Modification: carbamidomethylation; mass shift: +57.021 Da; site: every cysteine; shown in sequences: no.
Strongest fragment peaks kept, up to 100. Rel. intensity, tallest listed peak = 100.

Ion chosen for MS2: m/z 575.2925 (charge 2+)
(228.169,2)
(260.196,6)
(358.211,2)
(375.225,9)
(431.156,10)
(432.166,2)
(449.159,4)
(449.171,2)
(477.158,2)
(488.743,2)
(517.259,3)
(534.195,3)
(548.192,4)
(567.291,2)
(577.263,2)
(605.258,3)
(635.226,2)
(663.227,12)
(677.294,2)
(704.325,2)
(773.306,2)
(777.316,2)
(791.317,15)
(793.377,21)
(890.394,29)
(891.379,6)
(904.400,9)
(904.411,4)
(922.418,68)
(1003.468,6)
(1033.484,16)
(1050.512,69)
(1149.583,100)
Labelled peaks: 228.169: b2; 260.196: y2; 375.225: y3; 704.325: b6; 793.377: y7; 890.394: b8; 904.400: y8-H2O; 922.418: y8; 1003.468: b9; 1033.484: y9-NH3; 1050.512: y9; 1149.583: parent
Putative IDs:
* VKEN[Ammonia-loss]SYADIK 0.70

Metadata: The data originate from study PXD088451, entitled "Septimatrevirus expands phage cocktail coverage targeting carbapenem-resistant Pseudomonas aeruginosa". The proteins were cleaved with trypsin. Acquisition instrument: timsTOF HT.